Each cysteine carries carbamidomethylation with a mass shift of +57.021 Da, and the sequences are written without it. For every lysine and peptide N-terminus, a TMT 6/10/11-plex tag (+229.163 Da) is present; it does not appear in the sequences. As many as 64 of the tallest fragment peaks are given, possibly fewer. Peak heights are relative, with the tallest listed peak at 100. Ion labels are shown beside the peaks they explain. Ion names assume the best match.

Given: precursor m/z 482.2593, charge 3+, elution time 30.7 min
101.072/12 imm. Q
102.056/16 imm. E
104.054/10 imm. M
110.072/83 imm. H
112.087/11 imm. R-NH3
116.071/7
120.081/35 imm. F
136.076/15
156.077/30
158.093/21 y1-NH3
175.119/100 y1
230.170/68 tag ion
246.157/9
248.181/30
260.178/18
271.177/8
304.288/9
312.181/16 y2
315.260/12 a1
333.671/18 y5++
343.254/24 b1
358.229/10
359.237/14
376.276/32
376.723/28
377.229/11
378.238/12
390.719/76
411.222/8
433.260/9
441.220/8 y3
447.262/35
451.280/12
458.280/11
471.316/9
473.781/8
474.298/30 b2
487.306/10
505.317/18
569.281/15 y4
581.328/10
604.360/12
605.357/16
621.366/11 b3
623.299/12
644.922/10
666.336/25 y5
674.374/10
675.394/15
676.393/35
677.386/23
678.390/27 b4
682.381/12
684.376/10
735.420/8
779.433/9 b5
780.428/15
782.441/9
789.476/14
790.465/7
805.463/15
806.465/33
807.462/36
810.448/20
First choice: IMFGTPQEHR
Probability: 99%
PTMs: only the fixed ones | Calculated monoisotopic mass: 1443.7496 Da | Organism: Rattus norvegicus | Cleavage: one end was not made by the enzyme | Residues the ladder does not order: none

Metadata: The analysed material came from Rattus norvegicus. Experimental condition: material: adenohypophysis; multiplexed conditions: negative control and GnRH (gonadorelin) treated. Protease: trypsin. How were the spectra acquired? On Q Exactive HF, using HCD.